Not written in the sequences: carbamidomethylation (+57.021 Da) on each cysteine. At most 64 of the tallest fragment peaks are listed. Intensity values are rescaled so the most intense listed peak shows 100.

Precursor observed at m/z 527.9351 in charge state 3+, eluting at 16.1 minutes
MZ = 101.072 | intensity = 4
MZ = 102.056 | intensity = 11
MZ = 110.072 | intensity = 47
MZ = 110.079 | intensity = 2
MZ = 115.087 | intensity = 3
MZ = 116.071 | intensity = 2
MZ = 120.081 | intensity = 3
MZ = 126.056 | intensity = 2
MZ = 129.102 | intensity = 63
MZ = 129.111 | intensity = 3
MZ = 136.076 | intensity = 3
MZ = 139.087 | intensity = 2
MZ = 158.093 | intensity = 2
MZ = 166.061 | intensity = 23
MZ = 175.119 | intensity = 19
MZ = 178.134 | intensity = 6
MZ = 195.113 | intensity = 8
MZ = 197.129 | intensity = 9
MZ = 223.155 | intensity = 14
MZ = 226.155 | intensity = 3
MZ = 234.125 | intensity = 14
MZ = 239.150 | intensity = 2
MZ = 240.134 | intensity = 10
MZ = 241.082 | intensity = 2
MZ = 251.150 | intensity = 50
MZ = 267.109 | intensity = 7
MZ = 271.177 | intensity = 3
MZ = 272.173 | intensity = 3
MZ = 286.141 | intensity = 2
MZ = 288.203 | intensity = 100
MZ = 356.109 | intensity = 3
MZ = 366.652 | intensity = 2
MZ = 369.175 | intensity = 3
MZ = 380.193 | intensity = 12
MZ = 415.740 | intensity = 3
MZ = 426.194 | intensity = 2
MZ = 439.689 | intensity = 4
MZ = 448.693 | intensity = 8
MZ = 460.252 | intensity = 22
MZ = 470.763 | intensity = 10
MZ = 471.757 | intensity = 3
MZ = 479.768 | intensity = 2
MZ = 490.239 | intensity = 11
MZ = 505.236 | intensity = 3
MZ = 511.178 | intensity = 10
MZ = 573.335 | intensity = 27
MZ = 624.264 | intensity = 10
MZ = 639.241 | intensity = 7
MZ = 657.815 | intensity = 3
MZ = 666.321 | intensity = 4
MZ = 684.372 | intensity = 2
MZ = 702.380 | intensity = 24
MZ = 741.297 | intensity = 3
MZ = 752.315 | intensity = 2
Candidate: LHEEDQKEIGDLR (confident, 99%)
Calculated monoisotopic mass: 1580.7794 Da
Precursor error: +2.5 ppm
Share of listed intensity explained: 67%
Backbone bonds with an ion: 10 of 12
Protein's organism: Homo sapiens
Order taken from the database: E4-D5, G10-D11
Explained peaks: 175.119 -> y1 +R | 288.203 -> y2 +L | 460.252 -> y4 +GD | 573.335 -> y5 +I | 702.380 -> y6 +E | 415.740 -> y7²⁺ +K | 479.768 -> y8²⁺ +Q | 666.321 -> y11²⁺ +EED | 490.239 -> y12³⁺ +H | 251.150 -> b2 +LH | 380.193 -> b3 +E | 624.264 -> b5 +ED | 752.315 -> b6 +Q | 505.236 -> b8²⁺ +KE | 158.093 -> y1-NH3 | 271.177 -> y2-NH3 | 684.372 -> y6-H2O | 470.763 -> y8-H2O²⁺ | 657.815 -> y11-NH3²⁺ | 223.155 -> a2 | 267.109 -> internal-HE | 286.141 -> internal-IGD | 511.178 -> internal-HEED | 101.072 -> Imm-Q | 102.056 -> Imm-E | 110.072 -> Imm-H

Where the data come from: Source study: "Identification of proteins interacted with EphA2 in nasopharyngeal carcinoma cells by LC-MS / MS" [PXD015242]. Source organism: Homo sapiens. Experimental condition: strain: 5-8F nasopharyngeal carcinoma cell line; material: cell lysate; health: nasopharyngeal carcinoma; extract: anti-EphA2 co-immunoprecipitate, SDS-PAGE in-gel tryptic digest. Protease for the digest: trypsin. Instrument: Q Exactive; fragmentation: HCD.